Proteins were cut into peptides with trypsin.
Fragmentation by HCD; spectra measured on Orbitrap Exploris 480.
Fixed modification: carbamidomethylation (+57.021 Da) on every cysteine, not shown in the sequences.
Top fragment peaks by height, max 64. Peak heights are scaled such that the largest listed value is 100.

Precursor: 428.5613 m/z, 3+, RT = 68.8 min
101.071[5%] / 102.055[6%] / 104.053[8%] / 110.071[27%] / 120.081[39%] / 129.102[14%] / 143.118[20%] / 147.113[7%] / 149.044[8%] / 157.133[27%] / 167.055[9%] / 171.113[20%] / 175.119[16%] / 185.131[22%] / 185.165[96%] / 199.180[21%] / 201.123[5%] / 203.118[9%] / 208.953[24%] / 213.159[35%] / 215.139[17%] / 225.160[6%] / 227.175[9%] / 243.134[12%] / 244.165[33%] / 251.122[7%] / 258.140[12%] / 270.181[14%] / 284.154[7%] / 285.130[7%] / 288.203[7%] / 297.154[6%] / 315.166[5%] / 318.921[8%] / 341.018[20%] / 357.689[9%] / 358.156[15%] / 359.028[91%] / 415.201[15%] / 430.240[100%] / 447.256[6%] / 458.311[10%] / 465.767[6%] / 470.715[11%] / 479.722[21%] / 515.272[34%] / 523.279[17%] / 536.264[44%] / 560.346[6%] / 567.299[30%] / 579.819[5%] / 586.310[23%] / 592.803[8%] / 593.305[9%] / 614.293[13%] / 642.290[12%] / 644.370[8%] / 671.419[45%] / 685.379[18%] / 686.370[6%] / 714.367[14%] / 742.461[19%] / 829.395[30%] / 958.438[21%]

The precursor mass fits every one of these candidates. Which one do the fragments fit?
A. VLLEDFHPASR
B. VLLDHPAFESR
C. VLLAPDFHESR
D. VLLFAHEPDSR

A
Counting the matched b and y ions gives 13 for A, 7 for B, 7 for C and 6 for D.

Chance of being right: 99%
Identified fragments: 430.240 y4, 185.165 a2, 536.264 y9²⁺, 120.081 imm F, 213.159 b2, 829.395 y7, 567.299 y5, 110.071 imm H, 958.438 y8, 199.180 internal LL-CO, 479.722 y8²⁺, 215.139 internal LE-CO, 175.119 y1, 415.201 y7²⁺, 714.367 y6, 243.134 internal LE, 470.715 y8-H2O²⁺, 357.689 y6²⁺, 227.175 internal LL, 593.305 y10²⁺ iso1, 592.803 y10²⁺, 284.154 y5²⁺, 102.055 imm E